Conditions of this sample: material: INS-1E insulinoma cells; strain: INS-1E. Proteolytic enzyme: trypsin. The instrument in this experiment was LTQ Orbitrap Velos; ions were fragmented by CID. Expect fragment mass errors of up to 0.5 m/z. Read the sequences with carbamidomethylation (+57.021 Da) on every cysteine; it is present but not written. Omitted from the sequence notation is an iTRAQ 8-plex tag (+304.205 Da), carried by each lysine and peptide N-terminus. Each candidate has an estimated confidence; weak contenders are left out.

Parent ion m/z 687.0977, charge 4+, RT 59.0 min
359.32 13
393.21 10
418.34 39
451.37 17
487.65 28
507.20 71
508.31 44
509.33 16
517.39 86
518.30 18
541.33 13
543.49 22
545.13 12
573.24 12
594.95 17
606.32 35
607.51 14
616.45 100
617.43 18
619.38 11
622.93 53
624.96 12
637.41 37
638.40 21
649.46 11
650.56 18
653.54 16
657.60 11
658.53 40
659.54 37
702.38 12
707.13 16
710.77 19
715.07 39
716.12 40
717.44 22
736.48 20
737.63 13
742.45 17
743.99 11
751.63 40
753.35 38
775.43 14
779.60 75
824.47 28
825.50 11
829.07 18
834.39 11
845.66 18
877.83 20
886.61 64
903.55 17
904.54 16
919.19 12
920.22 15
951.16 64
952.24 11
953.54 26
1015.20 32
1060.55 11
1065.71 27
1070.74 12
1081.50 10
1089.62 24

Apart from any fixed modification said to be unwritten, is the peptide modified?
Yes, the following: oxidation on M16 and oxidation on M19.

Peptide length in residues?
It contains 21 residues.

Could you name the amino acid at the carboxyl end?
R, arginine.

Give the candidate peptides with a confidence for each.
1. LVVTQEDVELAYQEAM(ox)VNM(ox)AR (confidence 99%)

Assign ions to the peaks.
393.21,y3
507.20,y4
606.32,y5
753.35,y6
824.47,y7
953.54,y8
1081.50,y9
541.33,y9(2+)
622.93,y10(2+)
658.53,y11(2+)
715.07,y12(2+)
779.60,y13(2+)
829.07,y14(2+)
886.61,y15(2+)
951.16,y16(2+)
1015.20,y17(2+)
1065.71,y18(2+)
418.34,b1
517.39,b2
616.45,b3
717.44,b4
845.66,b5
1089.62,b7
716.12,b10(2+)
751.63,b11(2+)
1070.74,b16(2+)
742.45,b11-18(2+)
518.30,b2 13C
607.51,y5 13C
617.43,b3 13C
825.50,y7 13C

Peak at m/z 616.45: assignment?
Ion: b3. m/z: 616.45. Corresponds to the first 3 residues (LVV), charge 1+.

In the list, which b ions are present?
b1, b2, b3, b4, b5, b7, b10, b11 and b16.

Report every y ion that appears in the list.
y3, y4, y5, y6, y7, y8, y9, y10, y11, y12, y13, y14, y15, y16, y17 and y18.